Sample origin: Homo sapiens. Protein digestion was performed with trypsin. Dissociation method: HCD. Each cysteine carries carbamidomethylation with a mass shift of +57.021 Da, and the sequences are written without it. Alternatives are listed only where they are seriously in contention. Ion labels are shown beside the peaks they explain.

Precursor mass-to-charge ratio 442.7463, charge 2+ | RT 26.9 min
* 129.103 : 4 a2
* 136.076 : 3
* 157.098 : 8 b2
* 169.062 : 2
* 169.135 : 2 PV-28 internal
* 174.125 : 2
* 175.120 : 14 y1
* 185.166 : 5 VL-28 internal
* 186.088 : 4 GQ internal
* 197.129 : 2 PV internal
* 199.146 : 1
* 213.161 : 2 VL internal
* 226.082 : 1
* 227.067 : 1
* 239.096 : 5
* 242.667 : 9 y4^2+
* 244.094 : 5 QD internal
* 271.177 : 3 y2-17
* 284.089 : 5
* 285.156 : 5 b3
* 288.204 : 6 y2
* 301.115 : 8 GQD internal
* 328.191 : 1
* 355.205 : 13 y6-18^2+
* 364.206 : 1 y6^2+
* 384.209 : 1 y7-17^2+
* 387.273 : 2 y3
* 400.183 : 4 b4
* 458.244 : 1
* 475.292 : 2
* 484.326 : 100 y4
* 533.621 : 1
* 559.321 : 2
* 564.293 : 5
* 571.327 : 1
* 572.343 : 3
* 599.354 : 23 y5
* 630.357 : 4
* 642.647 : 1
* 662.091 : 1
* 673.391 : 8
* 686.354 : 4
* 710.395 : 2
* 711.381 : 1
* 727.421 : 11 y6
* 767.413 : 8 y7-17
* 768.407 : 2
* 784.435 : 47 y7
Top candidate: VGQDPVLR picked at isotope +1
Match confidence: very likely, 90%
PTMs: none; Theoretical neutral mass: 882.4923 Da; Matched intensity: 83%; From protein: Single-stranded DNA-binding protein, mitochondrial (SSBP1, Q04837); Residues: 39-46; Order not fixed by the main ion series: none